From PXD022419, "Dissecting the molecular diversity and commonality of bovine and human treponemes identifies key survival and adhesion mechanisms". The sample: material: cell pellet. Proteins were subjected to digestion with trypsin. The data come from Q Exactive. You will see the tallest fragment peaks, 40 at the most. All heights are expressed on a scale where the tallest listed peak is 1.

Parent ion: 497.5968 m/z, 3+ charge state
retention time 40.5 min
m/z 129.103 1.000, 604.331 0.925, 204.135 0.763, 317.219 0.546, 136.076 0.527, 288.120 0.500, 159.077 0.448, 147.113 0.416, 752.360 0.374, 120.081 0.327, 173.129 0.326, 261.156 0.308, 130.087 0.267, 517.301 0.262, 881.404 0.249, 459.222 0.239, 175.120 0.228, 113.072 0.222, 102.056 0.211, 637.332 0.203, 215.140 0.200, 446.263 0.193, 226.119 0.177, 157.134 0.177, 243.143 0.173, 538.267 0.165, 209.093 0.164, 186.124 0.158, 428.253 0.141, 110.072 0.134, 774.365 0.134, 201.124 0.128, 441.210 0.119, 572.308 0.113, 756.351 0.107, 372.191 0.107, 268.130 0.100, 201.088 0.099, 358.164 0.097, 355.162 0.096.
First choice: NKESIDSLSAELGK 0.99
Calculated monoisotopic mass: 1489.7624 Da; Bond coverage: 11 of 13; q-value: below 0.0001; Measured neutral mass: 1489.769 Da
Fragment ions:
ion	m/z
imm E	102.056
b2-H2O 2+	113.072
y1-H2O	129.103
y1-NH3	130.087
y1	147.113
SA internal	159.077
SI-CO internal	173.129
y2-H2O	186.124
AE internal	201.088
SI internal	201.124
y2	204.135
b2-NH3	226.119
b2	243.143
SAE internal	288.120
y3	317.219
b3-NH3	355.162
b3	372.191
y4-H2O	428.253
b4-H2O	441.210
y4	446.263
b4	459.222
y5	517.301
b5	572.308
y6	604.331
b7-H2O	756.351
b7	774.365